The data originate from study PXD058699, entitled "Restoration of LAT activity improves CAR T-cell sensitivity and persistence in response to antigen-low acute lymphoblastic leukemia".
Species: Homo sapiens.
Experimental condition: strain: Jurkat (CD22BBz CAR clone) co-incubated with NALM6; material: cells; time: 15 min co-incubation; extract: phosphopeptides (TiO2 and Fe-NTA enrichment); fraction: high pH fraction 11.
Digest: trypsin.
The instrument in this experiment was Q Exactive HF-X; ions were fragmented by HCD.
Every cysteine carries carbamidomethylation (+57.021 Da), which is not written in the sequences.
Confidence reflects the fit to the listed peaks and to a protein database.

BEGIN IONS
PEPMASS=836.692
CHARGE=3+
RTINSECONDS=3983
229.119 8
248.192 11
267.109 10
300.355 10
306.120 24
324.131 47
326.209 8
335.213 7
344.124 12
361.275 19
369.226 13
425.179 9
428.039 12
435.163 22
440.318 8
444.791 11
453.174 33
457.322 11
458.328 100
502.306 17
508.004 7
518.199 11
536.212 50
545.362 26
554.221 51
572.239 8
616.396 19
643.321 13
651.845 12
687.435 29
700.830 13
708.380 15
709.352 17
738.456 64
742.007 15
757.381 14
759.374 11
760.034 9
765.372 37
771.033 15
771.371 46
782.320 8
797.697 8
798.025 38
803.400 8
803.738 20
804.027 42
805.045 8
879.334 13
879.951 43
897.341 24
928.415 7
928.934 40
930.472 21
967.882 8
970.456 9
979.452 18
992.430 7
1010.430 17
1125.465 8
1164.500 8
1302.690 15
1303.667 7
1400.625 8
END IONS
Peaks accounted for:
m/z 361.275: y3 +PLK[Label:2H(4)]
m/z 458.328: y4 +P
m/z 545.362: y5 +S
m/z 616.396: y6 +A
m/z 687.435: y7 +A
m/z 324.131: b3 +EGH
m/z 453.174: b4 +E
m/z 554.221: b5 +T
m/z 782.320: b7 +PM
m/z 897.341: b8 +D
m/z 1010.430: b9 +I
m/z 1125.465: b10 +D
m/z 440.318: y4-H2O
m/z 335.213: y7-H2O(2+)
m/z 444.791: y9-H3PO4(2+)
m/z 502.306: y10-H3PO4(2+)
m/z 643.321: y12-H3PO4(2+)
m/z 700.830: y13-H3PO4(2+)
m/z 757.381: y14-H3PO4(2+)
m/z 928.934: y17-H3PO4(2+)
m/z 979.452: y18-H3PO4(2+)
m/z 306.120: b3-H2O
m/z 435.163: b4-H2O
m/z 536.212: b5-H2O
m/z 879.334: b8-H2O
m/z 992.430: b9-H2O
m/z 425.179: a4
m/z 804.027: precursor-H3PO4(3+)
m/z 229.119: int. DI
m/z 267.109: int. HE
m/z 572.239: int. PMDID
Peptide call: EGHETPMDIDS[Phospho]DDS[Phospho]K[Label:2H(4)]AASPPLK[Label:2H(4)]
Match confidence: firm, 99%
Other candidates: none found
PTMs: phosphorylation on S11, phosphorylation on S14, a SILAC label on K15 and a SILAC label on K22
Monoisotopic mass: 2507.0416 Da
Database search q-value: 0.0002
Protein's organism: Homo sapiens
Order not fixed by the main ion series: E1-H3, P6-M7, S11-K15, P20-K22